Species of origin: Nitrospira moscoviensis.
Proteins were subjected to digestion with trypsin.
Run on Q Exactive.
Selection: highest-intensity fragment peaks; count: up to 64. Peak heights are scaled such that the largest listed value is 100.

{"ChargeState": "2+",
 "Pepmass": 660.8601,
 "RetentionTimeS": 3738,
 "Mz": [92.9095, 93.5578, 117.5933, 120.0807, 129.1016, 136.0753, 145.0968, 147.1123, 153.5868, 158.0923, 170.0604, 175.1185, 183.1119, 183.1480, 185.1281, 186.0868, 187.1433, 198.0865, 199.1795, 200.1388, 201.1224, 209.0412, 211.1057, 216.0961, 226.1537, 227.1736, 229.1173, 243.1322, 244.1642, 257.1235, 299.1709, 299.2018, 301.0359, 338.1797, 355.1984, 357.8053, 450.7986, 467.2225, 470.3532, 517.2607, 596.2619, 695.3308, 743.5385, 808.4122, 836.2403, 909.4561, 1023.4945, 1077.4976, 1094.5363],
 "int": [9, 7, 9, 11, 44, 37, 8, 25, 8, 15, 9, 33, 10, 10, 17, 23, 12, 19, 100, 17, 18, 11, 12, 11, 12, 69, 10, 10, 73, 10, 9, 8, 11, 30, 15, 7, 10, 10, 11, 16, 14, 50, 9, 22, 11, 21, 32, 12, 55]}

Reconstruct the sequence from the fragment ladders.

Converting the precursor at m/z 660.8601 (2+) to neutral mass gives 1319.706 Da.

With water plus a proton (19.018) as the starting point, the y ladder from the C-terminus reads:
y1 175.1185: +156.1007 = R
y2 338.1797: +163.0612 = Y
y3 467.2225: +129.0428 = E
y4 596.2619: +129.0394 = E
y5 695.3308: +99.0689 = V
y6 808.4122: +113.0814 = L/I
y7 909.4561: +101.0439 = T
y8 1023.4945: +114.0384 = N
y9 1094.5363: +71.0418 = A
Spacing between the final y ion and MH+: 226.18 = a mass that would fit L/I + L/I

So far the sequence reads <226.18>ANTLVEEYR, with masses in place of the unread parts. L is written for L/I.

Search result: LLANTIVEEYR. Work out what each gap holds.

LL weighs 226.168, for the gap of 226.18.
The peptide's calculated mass is 1319.709 Da.

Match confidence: high
Fragment matches: a2 199.1795; b2 227.1736; y9 1094.5363; y5 695.3308; imm. Y 136.0753; y1 175.1185; y8 1023.4945; y2 338.1797; internal-AN 186.0868; y6 808.4122; y7 909.4561; internal-NT-H2O 198.0865; internal-VE-CO 201.1224; internal-LA 185.1281; y1-NH3 158.0923; y4 596.2619; internal-VE-H2O 211.1057; internal-NT 216.0961; internal-VE 229.1173; y3 467.2225; internal-LAN 299.1709